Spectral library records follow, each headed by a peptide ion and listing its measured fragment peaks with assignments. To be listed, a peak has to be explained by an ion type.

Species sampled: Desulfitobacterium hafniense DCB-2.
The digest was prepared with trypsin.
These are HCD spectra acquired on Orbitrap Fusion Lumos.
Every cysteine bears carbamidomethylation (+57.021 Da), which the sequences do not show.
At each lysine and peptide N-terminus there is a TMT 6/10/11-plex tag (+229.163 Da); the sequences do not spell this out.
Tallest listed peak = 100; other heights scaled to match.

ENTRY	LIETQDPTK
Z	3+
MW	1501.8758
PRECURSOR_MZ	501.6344
#mz	INTENSITY	ion
101.07	10	immonium Q
102.06	6	immonium E
171.11	8	internal-PT-CO
185.09	9	internal-DP-CO
199.11	3	internal-PT
212.10	5	internal-TQ-H2O
213.09	8	internal-DP
216.10	2	internal-QD-CO
230.12	8	internal-TQ
230.16	1	y2-H2O(2+)
230.17	44	cleaved tag
244.09	8	internal-QD
278.69	2	y3-H2O(2+)
287.69	33	y3(2+)
315.26	19	a1
336.20	1	y4-H2O(2+)
343.26	71	b1
345.14	5	internal-TQD
359.25	1	y1-NH3
376.28	58	y1
428.35	11	a2
456.34	81	b2
459.32	10	y2-H2O
477.33	80	y2
556.37	12	y3-H2O
557.39	13	a3
574.38	100	y3
585.39	89	b3
658.44	6	a4
668.42	21	b4-H2O
671.40	2	y4-H2O
686.43	19	b4
689.41	11	y4
786.50	2	a5
796.48	2	b5-H2O
800.44	1	y5-NH3
814.49	4	b5
912.50	2	b6-NH3
929.52	13	b6
//
Probability: 0.99

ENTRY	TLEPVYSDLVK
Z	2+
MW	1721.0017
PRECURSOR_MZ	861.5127
#mz	INTENSITY	ion
136.08	12	immonium Y
169.13	12	internal-PV-CO
197.13	12	internal-PV
230.17	100	cleaved tag
303.22	15	a1
331.22	53	b1
366.13	7	internal-YSD
376.28	51	y1
416.31	17	a2
426.29	8	b2-H2O
444.30	44	b2
447.23	4	internal-PVYS
475.35	15	y2
479.22	3	internal-YSDL
545.35	27	a3
562.25	10	internal-PVYSD
573.35	83	b3
588.43	39	y3
670.40	14	b4
675.34	7	internal-PVYSDL
703.46	12	y4
741.47	9	a5
769.47	21	b5
790.49	22	y5
904.54	5	a6
932.53	8	b6
953.55	24	y6
1131.66	5	y8-H2O
1134.59	35	b8
1149.68	58	y8
1247.67	9	b9
1278.71	7	y9
1346.74	4	b10
1391.80	6	y10
//
Probability: 0.99

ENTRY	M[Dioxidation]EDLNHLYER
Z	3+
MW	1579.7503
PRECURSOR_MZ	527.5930
#mz	INTENSITY	ion
102.06	2	immonium E
110.07	54	immonium H
112.09	2	immonium R-NH3
136.08	6	immonium Y
158.09	4	y1-NH3
175.12	32	y1
223.16	7	internal-HL-CO
224.12	2	internal-NH-CO
230.17	8	cleaved tag
249.16	4	internal-LY-CO
251.15	7	internal-HL
252.11	5	internal-NH
265.12	5	internal-YE-CO
277.16	3	internal-LY
287.14	6	y2-NH3
293.11	4	internal-YE
304.16	7	y2
359.19	11	y5(2+)
365.19	2	internal-LNH
365.21	2	a1
393.20	12	b1
407.70	3	y6-NH3(2+)
416.21	2	y6(2+)
450.20	6	y3-NH3
464.24	5	y7-NH3(2+)
467.23	54	y3
492.72	8	b6-NH3(2+)
494.25	7	a2
501.23	5	b6(2+)
521.92	4	prec-NH3(3+)
522.25	23	b2
543.26	1	internal-HLYE
563.29	3	y4-NH3
580.31	56	y4
637.27	100	b3
700.35	2	y5-NH3
717.37	18	y5
722.36	5	a4
750.36	27	b4
814.39	4	y6-NH3
831.42	8	y6
836.41	12	a5
846.39	2	b5-H2O
847.38	1	b5-NH3
864.40	51	b5
927.47	1	y7-NH3
944.50	1	y7
984.44	6	b6-NH3
1001.46	1	b6
1042.50	1	y8-NH3
1171.55	1	y9-NH3
1188.57	1	y9
1189.57	1	y9 iso1
//
Probability: 0.90